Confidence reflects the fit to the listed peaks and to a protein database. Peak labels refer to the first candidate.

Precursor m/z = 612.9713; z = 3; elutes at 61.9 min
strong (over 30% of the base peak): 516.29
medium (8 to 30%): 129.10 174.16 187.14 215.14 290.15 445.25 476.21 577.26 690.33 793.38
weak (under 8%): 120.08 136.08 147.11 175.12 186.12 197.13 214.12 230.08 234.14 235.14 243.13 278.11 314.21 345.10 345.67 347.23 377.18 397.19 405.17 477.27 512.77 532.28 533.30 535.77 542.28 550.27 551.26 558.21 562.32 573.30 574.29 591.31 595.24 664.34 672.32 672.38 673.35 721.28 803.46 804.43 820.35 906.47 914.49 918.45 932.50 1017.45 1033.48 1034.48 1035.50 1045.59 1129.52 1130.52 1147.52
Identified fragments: 136.08 (imm. Y); 175.12 (y1); 187.14 (a2); 197.13 (b2-18); 215.14 (b2); 290.15 (y2); 314.21 (b3); 345.10 (int. NDD); 345.67 (y6^2); 377.18 (int. VYN); 405.17 (y3); 476.21 (y4); 477.27 (b4); 573.30 (b5-18); 574.29 (b5-17); 577.26 (y5); 591.31 (b5); 673.35 (b6-17); 690.33 (y6); 804.43 (b7); 918.45 (y8); 1017.45 (b9-17); 1033.48 (y9); 1034.48 (b9); 1147.52 (y10)
Proposed peptide: TIVYNVNDDILTADDR
Certainty: 99%
PTMs: none
Elemental formula: C78H125N21O30
Calculated monoisotopic mass: 1835.8901 Da
Share of listed intensity explained: 39%
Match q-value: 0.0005
Measured neutral mass: 1835.892 Da
Order taken from the database: T1-I2

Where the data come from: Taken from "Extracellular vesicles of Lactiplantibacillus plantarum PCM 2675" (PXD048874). EVs from cells on MRS agar by differential centrifugation; 20 µg protein in SDS Tris buffer, sonicated, TCA precipitated, Trypsin/Lys-C digested; nanoLC (UltiMate 3000) with Q Exactive HF, data-dependent MS/MS. The sample: organism: Lactiplantibacillus plantarum; strain: PCM 2675; material: extracellular vesicles; medium: MRS agar. Protein cleavage by trypsin. Mass spectrometer used: Q Exactive HF.